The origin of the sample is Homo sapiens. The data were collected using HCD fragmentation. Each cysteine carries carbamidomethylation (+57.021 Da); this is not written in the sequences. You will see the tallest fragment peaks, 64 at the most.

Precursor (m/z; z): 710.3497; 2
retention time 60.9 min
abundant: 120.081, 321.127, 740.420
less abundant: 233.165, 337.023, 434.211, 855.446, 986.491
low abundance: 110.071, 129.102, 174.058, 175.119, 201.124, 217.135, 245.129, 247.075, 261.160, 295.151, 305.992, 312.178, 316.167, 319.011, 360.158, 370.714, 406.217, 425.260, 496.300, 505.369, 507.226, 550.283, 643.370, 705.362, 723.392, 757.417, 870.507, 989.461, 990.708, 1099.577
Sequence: [Acetyl]-MFLMDPFAIHR
Certainty: 99%
Modifications: acetylation on the N-terminus; Elemental formula: C66H98N16O15S2; Theoretical neutral mass: 1418.6839 Da; Explained intensity: 91%; Bond coverage: 10 of 10; Protein: Myeloid leukemia factor 2 (MLF2, Q15773); Position in protein: 14-24
What each peak is:
- 740.420: y_6+
- 321.127: b_2+
- 120.081: Imm-F
- 986.491: y_8+
- 855.446: y_7+
- 434.211: b_3+
- 233.165: internal FL-CO
- 175.119: y_1+
- 370.714: y_6++
- 312.178: y_2+
- 1099.577: y_9+
- 261.160: internal FL
- 496.300: y_4+
- 507.226: internal FLMD
- 360.158: internal LMD
- 723.392: y_6-NH3+
- 425.260: y_3+
- 406.217: a_3+
- 245.129: internal PF
- 643.370: y_5+
- 295.151: y_2-NH3+
- 316.167: internal PFA
- 217.135: internal PF-CO
- 174.058: b_1+
- 247.075: internal MD
- 110.071: Imm-H